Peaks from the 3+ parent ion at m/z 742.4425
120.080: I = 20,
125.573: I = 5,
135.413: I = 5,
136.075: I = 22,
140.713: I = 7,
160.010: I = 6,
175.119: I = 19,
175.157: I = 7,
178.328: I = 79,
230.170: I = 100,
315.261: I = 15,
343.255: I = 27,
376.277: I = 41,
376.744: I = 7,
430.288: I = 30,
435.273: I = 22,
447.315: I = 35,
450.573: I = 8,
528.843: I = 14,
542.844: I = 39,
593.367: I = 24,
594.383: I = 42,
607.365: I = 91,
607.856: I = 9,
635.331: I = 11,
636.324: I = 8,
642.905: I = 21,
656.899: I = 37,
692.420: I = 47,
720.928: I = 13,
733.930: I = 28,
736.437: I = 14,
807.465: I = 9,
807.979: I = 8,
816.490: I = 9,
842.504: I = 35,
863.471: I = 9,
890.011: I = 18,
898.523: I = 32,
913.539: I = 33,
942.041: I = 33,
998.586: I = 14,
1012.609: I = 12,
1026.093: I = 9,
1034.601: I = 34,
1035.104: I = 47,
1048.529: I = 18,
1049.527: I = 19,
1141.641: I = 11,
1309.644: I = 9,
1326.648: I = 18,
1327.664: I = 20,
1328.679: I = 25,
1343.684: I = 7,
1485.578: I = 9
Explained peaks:
ion	m/z
imm. F	120.080
whole tag	230.170
a1	315.261
b1	343.255
y1	376.277
b2	430.288
y2	447.315
b6²⁺	542.844
y3	594.383
b7²⁺	607.365
b8²⁺	656.899
b9²⁺	692.420
parent-H2O³⁺	736.437
b11-H2O²⁺	807.465
y5	842.504
b12²⁺	890.011
y12²⁺	898.523
y6	913.539
y13²⁺	942.041
y7	1012.609
y8	1141.641
Assignment: [TMT6plex]-LSPK[TMT6plex]AEEVATFFAK[TMT6plex]
Probability: 0.99
PTMs: a TMT 6/10/11-plex tag on the N-terminus, a TMT 6/10/11-plex tag on K4 and a TMT 6/10/11-plex tag on K14
Error: -0.9 ppm
Matched intensity: 56%
Bonds covered: 9 of 13
Observed mass: 2224.306 Da
Order taken from the database: P3-E6, T10-F11

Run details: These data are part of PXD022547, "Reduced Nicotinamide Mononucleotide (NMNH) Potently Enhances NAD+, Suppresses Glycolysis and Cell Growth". Organism of origin: Homo sapiens. Conditions of this sample: material: cultured cells. Proteolysis was carried out with trypsin. The fragmentation method was HCD, and the measurements were made on Orbitrap Fusion Lumos.